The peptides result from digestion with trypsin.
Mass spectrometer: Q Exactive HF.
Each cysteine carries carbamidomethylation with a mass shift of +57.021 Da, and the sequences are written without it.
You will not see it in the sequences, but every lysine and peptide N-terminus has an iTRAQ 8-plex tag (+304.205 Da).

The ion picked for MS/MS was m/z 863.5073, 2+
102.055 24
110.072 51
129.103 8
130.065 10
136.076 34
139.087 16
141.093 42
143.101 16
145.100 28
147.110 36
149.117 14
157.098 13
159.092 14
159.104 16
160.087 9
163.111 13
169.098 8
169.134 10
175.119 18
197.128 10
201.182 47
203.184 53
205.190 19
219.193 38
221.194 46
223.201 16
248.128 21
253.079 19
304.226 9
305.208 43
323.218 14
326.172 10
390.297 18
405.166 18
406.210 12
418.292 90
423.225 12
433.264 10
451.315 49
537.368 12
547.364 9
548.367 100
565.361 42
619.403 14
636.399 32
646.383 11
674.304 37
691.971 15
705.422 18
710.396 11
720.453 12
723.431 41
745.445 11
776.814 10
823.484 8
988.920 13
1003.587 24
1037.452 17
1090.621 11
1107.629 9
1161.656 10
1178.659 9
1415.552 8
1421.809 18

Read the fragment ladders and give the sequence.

A precursor at m/z 863.5073 with charge 2+ means a neutral mass of 1725.000 Da.

Here is the y series, read from the C-terminus and starting from water plus a proton (19.018):
y1 451.315: +432.297 = K(+304.21)
y2 548.367: +97.052 = P
y3 619.403: +71.036 = A
y4 720.453: +101.050 = T
y6 1003.587: +283.134 = a gap, perhaps P + W
y7 1090.621: +87.034 = S
y8 1161.656: +71.035 = A
Delta (MH+ - last y): 564.35 = a gap, perhaps F + L/I, after taking off the terminal +304.21

The b-ion series, read from the N-terminus, with a start of 1.007 (one proton):
b1 418.292: +417.285 = L/I with the terminal +304.21
b2 565.361: +147.069 = F
b3 636.399: +71.038 = A
b4 723.431: +87.032 = S
b? 1107.629: +384.198 = an unread stretch
b? 1178.659: +71.030 = A
Last b -> MH+ - H2O (whole peptide): 529.34 = a gap, perhaps K(+304.21) + P

Result: LFAS{283.134}TAPK, incomplete where a mass is shown. Leu and Ile weigh the same, so both are written L.

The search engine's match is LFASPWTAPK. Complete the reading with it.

283.134 = PW (calculated 283.132)
Calculated mass 1725.008 Da; observed 1725.000 Da.

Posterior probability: 99%
Assigned peaks:
548.37  y2
418.29  b1
451.32  y1
565.36  b2
723.43  b4
636.40  b3
1003.59  y6
390.30  a1
705.42  b4-18
619.40  y3
159.09  imm W
720.45  y4
537.37  a2
1090.62  y7
1161.66  y8
547.36  b2-18
1178.66  b8
1107.63  b7